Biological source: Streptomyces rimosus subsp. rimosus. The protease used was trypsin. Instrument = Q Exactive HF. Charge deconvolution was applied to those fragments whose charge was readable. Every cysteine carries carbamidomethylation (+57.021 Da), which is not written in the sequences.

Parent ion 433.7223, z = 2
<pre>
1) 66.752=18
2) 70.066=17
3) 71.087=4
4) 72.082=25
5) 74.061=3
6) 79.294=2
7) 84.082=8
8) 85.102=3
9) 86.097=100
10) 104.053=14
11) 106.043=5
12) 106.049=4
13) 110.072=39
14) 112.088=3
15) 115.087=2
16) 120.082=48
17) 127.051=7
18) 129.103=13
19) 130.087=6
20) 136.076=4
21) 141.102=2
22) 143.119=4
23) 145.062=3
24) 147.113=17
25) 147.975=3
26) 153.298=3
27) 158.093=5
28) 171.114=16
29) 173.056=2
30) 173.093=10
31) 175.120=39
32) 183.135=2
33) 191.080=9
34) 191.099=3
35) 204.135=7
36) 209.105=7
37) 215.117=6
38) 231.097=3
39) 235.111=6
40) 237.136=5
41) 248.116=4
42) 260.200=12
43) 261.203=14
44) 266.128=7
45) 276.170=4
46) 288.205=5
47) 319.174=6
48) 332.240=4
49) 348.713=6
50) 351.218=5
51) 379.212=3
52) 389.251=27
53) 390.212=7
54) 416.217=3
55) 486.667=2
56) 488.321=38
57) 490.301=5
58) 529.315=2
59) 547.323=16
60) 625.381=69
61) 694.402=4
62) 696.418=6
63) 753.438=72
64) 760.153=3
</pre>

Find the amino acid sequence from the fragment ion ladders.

The precursor at m/z 433.7223, charge 2+, has a neutral mass of 865.430 Da.

y ladder (C-terminus first), start = water + proton (19.018):
y1 175.120: +156.102 = R
y2 276.170: +101.050 = T
y3 389.251: +113.081 = L/I
y4 490.301: +101.050 = T
y5 547.323: +57.022 = G
y6 694.402: +147.079 = F
Remainder from the last y ion to MH+: 172.04 = perhaps D + G (order unknown)

Reading, N- to C-terminus: [gap 172.04]FGTLTR (unresolved stretches are given as masses). Leu and Ile weigh the same, so both are written L.

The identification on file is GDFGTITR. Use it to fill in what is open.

GD accounts for the 172.04 gap (calc. 172.048).
Whole peptide: calculated 865.429 Da, measured 865.430.

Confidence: 0.99
Explained peaks: immonium L/I 86.097; immonium F 120.082; y1 175.120; y3 389.251; y5 547.323; y1-NH3 158.093; y4 490.301; y2 276.170; y6 694.402; immonium R-NH3 112.088; immonium T 74.061; a2 145.062; y5-H2O 529.315; b2 173.056